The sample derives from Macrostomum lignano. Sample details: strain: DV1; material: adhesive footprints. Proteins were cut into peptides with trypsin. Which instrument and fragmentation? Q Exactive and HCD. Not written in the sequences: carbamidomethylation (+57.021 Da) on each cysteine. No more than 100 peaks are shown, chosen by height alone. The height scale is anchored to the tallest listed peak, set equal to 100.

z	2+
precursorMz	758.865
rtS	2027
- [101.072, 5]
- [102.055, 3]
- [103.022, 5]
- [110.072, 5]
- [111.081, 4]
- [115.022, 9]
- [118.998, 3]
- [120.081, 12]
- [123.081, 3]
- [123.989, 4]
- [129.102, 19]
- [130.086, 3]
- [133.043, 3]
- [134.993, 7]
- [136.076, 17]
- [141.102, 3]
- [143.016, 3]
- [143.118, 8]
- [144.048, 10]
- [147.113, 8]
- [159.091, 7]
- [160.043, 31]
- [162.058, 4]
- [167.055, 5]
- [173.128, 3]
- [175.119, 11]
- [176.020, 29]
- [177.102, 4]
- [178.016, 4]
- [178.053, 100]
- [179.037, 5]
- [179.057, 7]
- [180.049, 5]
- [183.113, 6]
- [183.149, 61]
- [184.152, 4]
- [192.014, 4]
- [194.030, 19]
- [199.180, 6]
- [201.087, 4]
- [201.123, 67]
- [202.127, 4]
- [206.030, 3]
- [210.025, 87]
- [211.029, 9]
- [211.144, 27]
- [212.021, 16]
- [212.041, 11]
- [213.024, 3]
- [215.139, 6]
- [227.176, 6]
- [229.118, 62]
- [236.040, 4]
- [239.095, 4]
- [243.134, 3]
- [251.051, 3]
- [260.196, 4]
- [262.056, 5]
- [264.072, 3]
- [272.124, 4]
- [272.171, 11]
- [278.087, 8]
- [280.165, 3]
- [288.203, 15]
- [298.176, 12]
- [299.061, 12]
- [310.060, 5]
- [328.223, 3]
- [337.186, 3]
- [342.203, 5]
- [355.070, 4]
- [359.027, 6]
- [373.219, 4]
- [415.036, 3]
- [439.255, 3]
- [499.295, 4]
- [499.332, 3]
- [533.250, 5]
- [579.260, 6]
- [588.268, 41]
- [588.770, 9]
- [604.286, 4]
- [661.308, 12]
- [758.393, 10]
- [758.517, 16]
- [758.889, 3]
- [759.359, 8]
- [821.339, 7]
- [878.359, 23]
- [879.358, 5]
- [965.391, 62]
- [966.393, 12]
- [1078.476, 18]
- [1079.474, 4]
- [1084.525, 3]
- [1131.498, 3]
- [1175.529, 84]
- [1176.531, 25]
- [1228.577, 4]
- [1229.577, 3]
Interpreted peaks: 175.12 y1, 272.17 y2, 373.22 y3, 533.25 y4, 604.29 y5, 661.31 y6, 821.34 y7, 878.36 y8, 965.39 y9, 1078.48 y10, 1175.53 y11, 588.27 y11²⁺, 229.12 b2, 342.20 b3, 439.26 b4, 579.26 y11-H2O²⁺, 201.12 a2, 280.17 internal-PLS-H2O, 298.18 internal-PLS, 133.04 immonium C(cam), 202.13 a2 iso1, 588.77 y11²⁺ iso1, 879.36 y8 iso1, 966.39 y9 iso1, 1079.47 y10 iso1, 1176.53 y11 iso1
ID: DIIPLSGCGACTPR, almost certain
Formula: C62H105N19O21S2 | Calculated monoisotopic mass: 1515.7174 Da | Cleavages seen: 12 of 13 | Observed mass: 1515.715 Da | Order not shown by the fragments: D1-I2